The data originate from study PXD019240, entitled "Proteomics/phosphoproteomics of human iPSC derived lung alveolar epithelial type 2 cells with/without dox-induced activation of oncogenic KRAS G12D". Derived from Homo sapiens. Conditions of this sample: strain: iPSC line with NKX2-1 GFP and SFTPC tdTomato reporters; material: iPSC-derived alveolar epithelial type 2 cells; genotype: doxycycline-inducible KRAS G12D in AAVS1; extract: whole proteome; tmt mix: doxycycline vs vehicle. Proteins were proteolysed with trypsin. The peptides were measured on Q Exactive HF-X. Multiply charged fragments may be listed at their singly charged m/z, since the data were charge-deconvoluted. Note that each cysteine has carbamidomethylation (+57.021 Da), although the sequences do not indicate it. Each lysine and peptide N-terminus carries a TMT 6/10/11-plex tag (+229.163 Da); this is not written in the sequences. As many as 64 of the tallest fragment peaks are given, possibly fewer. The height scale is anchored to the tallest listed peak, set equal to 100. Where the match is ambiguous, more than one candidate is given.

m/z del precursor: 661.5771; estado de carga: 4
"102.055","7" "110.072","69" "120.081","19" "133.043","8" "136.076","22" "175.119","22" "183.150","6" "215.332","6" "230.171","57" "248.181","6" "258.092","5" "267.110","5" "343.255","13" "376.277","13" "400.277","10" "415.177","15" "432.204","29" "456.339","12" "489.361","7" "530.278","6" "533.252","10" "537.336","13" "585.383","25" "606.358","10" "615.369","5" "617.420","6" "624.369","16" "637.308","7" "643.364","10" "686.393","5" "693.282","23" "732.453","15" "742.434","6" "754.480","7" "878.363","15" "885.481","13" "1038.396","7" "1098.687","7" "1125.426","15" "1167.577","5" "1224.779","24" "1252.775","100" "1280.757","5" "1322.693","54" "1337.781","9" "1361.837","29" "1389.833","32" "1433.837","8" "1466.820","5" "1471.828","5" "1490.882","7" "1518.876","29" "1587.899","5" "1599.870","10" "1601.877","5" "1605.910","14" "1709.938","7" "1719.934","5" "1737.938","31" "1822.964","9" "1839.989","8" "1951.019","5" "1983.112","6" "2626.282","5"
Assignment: LIEFYKHESCGQCTPCR [99%]
Theoretical neutral mass: 2642.2809 Da
Precursor error: -0.6 ppm
Backbone bonds with an ion: 14 of 16
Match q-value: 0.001
Residues whose order the peaks leave open: Y5-K6, P15-C16
Fragment annotation: 102.06 -> imm E; 110.07 -> imm H; 120.08 -> imm F; 133.04 -> imm C(cam); 136.08 -> imm Y; 175.12 -> y1; 230.17 -> whole tag; 258.09 -> internal-PC; 267.11 -> internal-HE; 343.26 -> b1; 415.18 -> y3-NH3; 432.20 -> y3; 456.34 -> b2; 533.25 -> y4; 585.38 -> b3; 606.36 -> internal-KHE-H2O; 624.37 -> internal-KHE; 693.28 -> y5; 732.45 -> b4; 878.36 -> y7; 1038.40 -> y8; 1125.43 -> y9; 1224.78 -> a6; 1252.78 -> b6; 1361.84 -> a7; 1389.83 -> b7; 1490.88 -> a8; 1518.88 -> b8; 1587.90 -> b9-H2O; 1605.91 -> b9; 1822.96 -> b11; 1951.02 -> b12